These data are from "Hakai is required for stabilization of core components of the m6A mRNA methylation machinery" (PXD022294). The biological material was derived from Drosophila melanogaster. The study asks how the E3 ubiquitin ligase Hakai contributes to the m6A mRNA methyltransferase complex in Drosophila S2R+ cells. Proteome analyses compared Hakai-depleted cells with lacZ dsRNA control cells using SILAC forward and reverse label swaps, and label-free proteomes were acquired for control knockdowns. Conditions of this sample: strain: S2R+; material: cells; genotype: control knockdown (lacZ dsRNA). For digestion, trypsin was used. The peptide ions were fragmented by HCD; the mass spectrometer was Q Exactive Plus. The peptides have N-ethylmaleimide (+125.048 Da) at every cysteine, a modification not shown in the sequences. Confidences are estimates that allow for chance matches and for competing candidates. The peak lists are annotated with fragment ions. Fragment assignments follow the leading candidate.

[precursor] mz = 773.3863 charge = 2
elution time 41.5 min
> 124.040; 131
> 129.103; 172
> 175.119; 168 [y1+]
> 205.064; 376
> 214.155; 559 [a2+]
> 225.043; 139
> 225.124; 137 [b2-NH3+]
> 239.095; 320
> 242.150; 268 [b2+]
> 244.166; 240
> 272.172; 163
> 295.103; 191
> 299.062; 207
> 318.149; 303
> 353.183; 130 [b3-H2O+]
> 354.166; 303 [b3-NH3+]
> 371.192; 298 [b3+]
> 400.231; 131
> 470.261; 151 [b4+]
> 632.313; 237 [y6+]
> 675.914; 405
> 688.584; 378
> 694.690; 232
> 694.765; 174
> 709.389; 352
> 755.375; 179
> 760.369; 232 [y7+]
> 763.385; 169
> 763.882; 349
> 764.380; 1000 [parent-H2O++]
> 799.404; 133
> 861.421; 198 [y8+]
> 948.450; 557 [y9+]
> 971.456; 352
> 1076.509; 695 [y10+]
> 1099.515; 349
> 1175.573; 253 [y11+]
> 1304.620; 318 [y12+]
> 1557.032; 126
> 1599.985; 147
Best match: QIEVQSTQSGNAQR
Reliability: near certain
PTMs: none | Formula: C61H104N22O25 | Calculated mass: 1544.7543 Da | Error: +2.4 ppm | Explained intensity: 49% | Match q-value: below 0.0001 | Order not shown by the fragments: Q1-I2, S9-Q13